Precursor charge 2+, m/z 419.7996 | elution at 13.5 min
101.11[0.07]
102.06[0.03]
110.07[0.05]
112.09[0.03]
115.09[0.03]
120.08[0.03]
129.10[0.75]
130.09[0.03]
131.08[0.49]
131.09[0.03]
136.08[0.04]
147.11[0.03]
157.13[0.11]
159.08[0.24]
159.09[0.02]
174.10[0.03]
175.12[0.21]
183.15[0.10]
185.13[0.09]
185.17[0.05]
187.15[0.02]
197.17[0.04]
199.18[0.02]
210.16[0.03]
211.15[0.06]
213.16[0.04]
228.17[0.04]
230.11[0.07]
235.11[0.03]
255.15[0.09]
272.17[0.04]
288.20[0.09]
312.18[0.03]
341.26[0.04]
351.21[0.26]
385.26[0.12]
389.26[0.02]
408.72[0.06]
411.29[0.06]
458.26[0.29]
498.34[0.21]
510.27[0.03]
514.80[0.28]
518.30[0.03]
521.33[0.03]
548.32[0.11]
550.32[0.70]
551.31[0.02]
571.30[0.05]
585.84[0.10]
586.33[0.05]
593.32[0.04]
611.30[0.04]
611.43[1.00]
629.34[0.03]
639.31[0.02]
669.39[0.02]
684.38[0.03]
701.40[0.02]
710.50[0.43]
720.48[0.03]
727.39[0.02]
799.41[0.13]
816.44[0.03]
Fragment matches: 101.11 [a1], 112.09 [imm(R-NH3)], 175.12 [y1], 210.16 [b2-H2O], 211.15 [b2-NH3], 228.17 [b2], 255.15 [y2-NH3], 272.17 [y2], 341.26 [b3], 385.26 [y3], 411.29 [precursor-NH3^2], 498.34 [y4], 611.43 [y5], 710.50 [y6]
Match: KVLILPR
Reliability: 65%
Lower-ranked matches: KVILLPR - 35%
I/L variants: identical fragment masses.

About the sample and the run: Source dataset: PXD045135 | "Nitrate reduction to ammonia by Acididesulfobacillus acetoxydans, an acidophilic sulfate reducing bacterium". The sample was obtained from Acididesulfobacillus acetoxydans. The protein sample was treated with trypsin for digestion. Spectra were acquired by HCD fragmentation; the instrument was Orbitrap Exploris 480.